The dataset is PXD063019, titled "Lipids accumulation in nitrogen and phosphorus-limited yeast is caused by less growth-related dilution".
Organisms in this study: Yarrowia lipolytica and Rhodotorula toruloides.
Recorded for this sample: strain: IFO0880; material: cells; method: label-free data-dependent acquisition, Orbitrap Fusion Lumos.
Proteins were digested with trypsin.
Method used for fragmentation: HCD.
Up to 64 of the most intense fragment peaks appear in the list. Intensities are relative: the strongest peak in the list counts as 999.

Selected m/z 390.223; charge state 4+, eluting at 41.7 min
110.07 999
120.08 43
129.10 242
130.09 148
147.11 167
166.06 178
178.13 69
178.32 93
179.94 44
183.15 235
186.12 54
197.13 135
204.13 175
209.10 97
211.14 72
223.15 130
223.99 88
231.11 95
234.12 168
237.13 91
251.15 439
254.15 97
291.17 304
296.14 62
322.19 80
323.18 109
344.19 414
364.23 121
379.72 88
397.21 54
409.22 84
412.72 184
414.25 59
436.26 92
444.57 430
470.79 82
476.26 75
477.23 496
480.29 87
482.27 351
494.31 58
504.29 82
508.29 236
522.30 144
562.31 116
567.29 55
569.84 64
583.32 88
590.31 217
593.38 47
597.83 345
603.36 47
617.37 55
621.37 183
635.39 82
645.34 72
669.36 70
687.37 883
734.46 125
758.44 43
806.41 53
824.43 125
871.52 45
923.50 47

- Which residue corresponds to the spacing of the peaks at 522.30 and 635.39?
  A difference of 113.09 is observed; it matches leucine or isoleucine (L/I), residue mass 113.08.

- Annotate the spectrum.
  147.11: y1
204.13: y2
291.17: y3
477.23: y5
590.31: y6
687.37: y7
344.19: y7(2+)
824.43: y8
412.72: y8(2+)
923.50: y9
562.31: y11(2+)
597.83: y12(2+)
444.57: y13(3+)
482.27: y14(3+)
364.23: b3
522.30: b5
635.39: b6
734.46: b7
871.52: b8
436.26: b8(2+)
569.84: b11(2+)
129.10: y1-18
130.09: y1-17
186.12: y2-18
669.36: y7-18
806.41: y8-18
504.29: b5-18
494.31: a5
183.15: int. PI-28
209.10: int. HA
211.14: int. PI
223.15: int. LH-28
237.13: int. VH
251.15: int. LH
296.14: int. HAS
322.19: int. LHA
397.21: int. PIGE
409.22: int. LHAS
110.07: imm(H)

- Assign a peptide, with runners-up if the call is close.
  LLHASLVHPIGESGK (confidence 99%)

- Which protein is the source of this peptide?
  Conserved oligomeric Golgi complex subunit 5 (RHTO0S_09e00320g, A0A061B3T7, Rhodotorula toruloides), residues 718 to 732; it is shared, with other genes numbering 2.

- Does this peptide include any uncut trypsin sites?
  No.

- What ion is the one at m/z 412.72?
  The m/z 412.72 peak is y8(2+), meaning the last 8 residues (HPIGESGK), charge 2+.

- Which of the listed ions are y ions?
  y1, y2, y3, y5, y6, y7, y8, y9, y11, y12, y13 and y14.